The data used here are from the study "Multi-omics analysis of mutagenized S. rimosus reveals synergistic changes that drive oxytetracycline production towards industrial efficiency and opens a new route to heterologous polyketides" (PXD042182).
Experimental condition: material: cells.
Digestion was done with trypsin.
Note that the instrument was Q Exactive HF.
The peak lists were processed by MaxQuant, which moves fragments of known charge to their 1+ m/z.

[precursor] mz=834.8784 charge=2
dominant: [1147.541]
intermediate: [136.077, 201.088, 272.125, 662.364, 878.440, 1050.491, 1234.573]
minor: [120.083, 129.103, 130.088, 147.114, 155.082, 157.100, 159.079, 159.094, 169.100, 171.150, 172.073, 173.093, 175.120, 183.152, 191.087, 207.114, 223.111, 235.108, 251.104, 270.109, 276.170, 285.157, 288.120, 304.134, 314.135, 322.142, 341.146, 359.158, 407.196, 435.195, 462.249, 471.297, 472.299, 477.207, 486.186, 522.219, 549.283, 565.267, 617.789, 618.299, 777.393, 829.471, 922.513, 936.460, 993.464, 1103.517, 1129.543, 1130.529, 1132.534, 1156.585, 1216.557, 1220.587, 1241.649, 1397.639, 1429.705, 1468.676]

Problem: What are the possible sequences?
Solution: AEAYSPGDTDLSWTR (firm, 99%)

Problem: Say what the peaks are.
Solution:
* 175.120 = y1+
* 276.170 = y2+
* 462.249 = y3+
* 549.283 = y4+
* 662.364 = y5+
* 777.393 = y6+
* 878.440 = y7+
* 993.464 = y8+
* 1050.491 = y9+
* 1147.541 = y10+
* 1234.573 = y11+
* 617.789 = y11++
* 1397.639 = y12+
* 1468.676 = y13+
* 201.088 = b2+
* 272.125 = b3+
* 435.195 = b4+
* 522.219 = b5+
* 1129.543 = y10-H2O+
* 565.267 = y10-H2O++
* 1216.557 = y11-H2O+
* 173.093 = a2+
* 407.196 = a4+
* 155.082 = PG internal
* 207.114 = AY-CO internal
* 235.108 = AY internal
* 251.104 = YS internal
* 270.109 = PGD internal
* 322.142 = AYS internal
* 486.186 = PGDTD internal
* 136.077 = Y immonium
* 159.094 = W immonium

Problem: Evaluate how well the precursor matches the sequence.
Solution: Expected m/z 834.8786; deviation -0.3 ppm.